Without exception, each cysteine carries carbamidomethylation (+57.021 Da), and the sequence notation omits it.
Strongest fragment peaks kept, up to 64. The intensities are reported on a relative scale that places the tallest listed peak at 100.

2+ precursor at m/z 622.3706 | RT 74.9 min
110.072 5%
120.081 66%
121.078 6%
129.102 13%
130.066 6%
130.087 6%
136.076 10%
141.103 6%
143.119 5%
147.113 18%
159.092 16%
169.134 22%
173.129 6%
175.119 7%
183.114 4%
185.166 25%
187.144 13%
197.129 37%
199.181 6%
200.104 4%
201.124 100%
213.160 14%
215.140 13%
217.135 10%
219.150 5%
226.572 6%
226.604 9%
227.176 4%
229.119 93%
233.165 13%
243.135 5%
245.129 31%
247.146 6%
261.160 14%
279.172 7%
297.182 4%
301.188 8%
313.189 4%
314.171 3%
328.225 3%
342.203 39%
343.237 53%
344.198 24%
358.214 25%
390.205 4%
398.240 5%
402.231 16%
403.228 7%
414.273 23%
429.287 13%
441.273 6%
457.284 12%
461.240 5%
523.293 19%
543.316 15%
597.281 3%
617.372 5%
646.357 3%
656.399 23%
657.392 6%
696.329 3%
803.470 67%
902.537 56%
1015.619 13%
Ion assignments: 120.08: F immonium; 129.10: y1-H2O; 130.09: y1-NH3; 147.11: y1; 169.13: int PV-CO; 185.17: int IV-CO; 197.13: int PV; 199.18: int LI-CO; 201.12: a2; 213.16: int IV; 215.14: int LE-CO; 219.15: int VF-CO; 227.18: int LI; 229.12: b2; 233.17: int FL-CO; 243.14: int LE; 247.15: int VF; 261.16: int FL; 314.17: int LEA; 342.20: b3; 343.24: y3; 390.21: int FLE; 414.27: y4; 441.27: b4; 461.24: int FLEA; 543.32: y5; 656.40: y6; 803.47: y7; 902.54: y8; 1015.62: y9
Ranking:
1. DLIVFLEAPVK (99%)
PTMs: none | Formula: C60H98N12O16 | Monoisotopic mass: 1242.7224 Da | Precursor error: +3.4 ppm | Matched intensity: 71% | Backbone bonds with an ion: 8 of 10 | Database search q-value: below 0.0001 | Observed mass: 1242.727 Da

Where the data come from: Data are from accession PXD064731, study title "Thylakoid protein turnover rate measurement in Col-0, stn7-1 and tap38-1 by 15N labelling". Source species: Arabidopsis thaliana. The sample: strain: Col-0; genotype: wild type; treatment: 15N metabolic labelling. The digestion used trypsin. Spectra from Orbitrap Exploris 240, fragmentation method HCD.